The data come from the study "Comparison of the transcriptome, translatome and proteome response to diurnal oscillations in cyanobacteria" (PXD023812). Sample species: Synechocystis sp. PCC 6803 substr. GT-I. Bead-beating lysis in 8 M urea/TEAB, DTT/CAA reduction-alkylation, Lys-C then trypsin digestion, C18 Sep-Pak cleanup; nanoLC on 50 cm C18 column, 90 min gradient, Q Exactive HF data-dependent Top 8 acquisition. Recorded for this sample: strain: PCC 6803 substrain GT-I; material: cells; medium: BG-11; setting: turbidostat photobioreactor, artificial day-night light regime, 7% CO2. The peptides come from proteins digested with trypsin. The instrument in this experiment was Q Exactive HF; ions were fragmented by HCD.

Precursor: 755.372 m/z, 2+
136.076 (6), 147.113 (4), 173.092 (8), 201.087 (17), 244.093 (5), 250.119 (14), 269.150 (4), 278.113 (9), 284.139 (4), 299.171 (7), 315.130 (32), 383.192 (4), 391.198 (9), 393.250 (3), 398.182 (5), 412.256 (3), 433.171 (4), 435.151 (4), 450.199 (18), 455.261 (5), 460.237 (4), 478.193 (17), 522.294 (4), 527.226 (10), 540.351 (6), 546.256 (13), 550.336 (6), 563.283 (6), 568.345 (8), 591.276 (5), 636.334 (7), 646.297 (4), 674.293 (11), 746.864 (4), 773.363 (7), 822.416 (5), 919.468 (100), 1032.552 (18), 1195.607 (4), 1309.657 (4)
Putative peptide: AENYLPWNEFVK (confidence 99%)
Modified residues: none
Elemental formula: C72H100N16O20
Calculated mass: 1508.7300 Da
Intensity explained: 83%
Protein: Slr6012 protein (slr6012, Q6YRT3)
Taxon: Synechocystis sp.
What each peak is: 136.076: immonium Y; 147.113: y(1); 173.092: a(2); 201.087: b(2); 244.093: int EN; 250.119: int NY-CO; 278.113: int NY; 284.139: int PW; 315.130: b(3); 391.198: int NYL; 393.250: y(3); 398.182: int PWN; 450.199: a(4); 460.237: y(7)(2+); 478.193: b(4); 522.294: y(4); 527.226: int PWNE; 563.283: a(5); 591.276: b(5); 636.334: y(5); 674.293: int PWNEF; 746.864: precursor-NH3(2+); 773.363: int PWNEFV; 822.416: y(6); 919.468: y(7); 1032.552: y(8); 1195.607: y(9); 1309.657: y(10)